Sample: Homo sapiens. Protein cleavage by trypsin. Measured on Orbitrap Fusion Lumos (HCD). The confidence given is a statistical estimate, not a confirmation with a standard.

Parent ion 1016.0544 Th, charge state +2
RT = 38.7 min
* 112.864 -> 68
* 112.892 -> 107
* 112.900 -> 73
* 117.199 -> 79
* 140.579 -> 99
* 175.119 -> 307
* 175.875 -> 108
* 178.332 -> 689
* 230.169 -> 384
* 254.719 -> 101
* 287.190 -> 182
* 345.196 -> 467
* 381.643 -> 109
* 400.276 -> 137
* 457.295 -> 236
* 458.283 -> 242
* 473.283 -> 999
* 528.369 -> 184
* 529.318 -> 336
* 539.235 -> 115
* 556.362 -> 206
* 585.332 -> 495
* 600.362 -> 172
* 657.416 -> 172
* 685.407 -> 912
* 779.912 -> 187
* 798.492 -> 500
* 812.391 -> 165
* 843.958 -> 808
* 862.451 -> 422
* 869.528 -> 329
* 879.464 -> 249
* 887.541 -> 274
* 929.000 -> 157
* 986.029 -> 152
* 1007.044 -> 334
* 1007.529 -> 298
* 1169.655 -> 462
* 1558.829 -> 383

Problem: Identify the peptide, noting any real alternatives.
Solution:
* [TMT6plex]-DLAAFDK[TMT6plex]SHDQAVR 99%

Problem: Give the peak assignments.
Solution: 175.119 = y1, 473.283 = y4, 812.391 = y7, 1169.655 = y8, 585.332 = y8++, 345.196 = b1, 458.283 = b2, 529.318 = b3, 600.362 = b4, 862.451 = b6, 1558.829 = b10, 779.912 = b10++, 879.464 = b12++, 929.000 = b13++, 1007.044 = p-H2O++, 1007.529 = p-NH3++, 230.169 = tag ion

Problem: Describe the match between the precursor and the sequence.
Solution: Computed m/z 1016.0548, giving -0.4 ppm error.

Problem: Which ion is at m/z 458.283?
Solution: At m/z 458.283 the ion is b2, which denotes the first 2 residues (DL), charge 1+.

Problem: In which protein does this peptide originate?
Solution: Leukotriene A-4 hydrolase (LTA4H, P09960), residues 574 to 587.

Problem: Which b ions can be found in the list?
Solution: b1, b2, b3, b4, b6, b10, b12 and b13.